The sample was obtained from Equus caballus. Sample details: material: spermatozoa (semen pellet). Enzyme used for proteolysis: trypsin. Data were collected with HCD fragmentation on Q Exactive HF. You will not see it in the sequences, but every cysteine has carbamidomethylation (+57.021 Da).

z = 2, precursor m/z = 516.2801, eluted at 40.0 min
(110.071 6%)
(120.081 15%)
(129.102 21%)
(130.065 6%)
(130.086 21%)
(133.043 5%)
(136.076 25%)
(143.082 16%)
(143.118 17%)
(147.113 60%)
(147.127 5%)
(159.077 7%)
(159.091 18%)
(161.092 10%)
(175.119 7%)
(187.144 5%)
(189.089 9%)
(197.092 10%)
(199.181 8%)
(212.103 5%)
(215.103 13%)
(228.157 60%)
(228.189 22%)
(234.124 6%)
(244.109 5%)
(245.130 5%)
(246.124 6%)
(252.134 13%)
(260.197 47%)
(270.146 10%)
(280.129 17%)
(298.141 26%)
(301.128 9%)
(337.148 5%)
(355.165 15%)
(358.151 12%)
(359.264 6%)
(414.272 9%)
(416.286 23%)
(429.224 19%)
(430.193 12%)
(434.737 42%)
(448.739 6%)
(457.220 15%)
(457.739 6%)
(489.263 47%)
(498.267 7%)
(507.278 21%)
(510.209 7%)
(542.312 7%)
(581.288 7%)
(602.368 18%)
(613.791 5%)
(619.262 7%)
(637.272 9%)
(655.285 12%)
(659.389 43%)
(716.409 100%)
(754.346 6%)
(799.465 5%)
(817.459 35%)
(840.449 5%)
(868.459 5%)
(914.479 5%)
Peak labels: 716.41 y7 | 147.11 y1 | 260.20 y2 | 659.39 y6 | 817.46 y8 | 298.14 b3-H2O | 416.29 y4 | 507.28 prec-H2O 2+ | 129.10 y1-H2O | 130.09 y1-NH3 | 159.09 W immonium | 602.37 y5 | 355.17 b4-H2O | 215.10 b2 | 430.19 b5 | 358.15 GGWG internal | 655.29 b7-H2O | 197.09 b2-H2O | 161.09 ST-CO internal | 189.09 ST internal | 301.13 GGW internal | 159.08 TG internal | 359.26 y3 | 754.35 b8-H2O | 244.11 GW internal
Sequence: [Formyl]-VSTGGWGVIK
Conf.: very likely, 85%
Not ruled out: VS[Formyl]TGGWGVIK, long shot, 5%
Modified residues: formylation on the N-terminus
Monoisotopic mass: 1030.5447 Da
Matched intensity: 54%
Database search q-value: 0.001
Protein: Jacalin-type lectin domain-containing protein (A0A3Q2GSZ5)
Residues: 182-191
Protein's organism: Equus caballus
Neutral mass: 1030.546 Da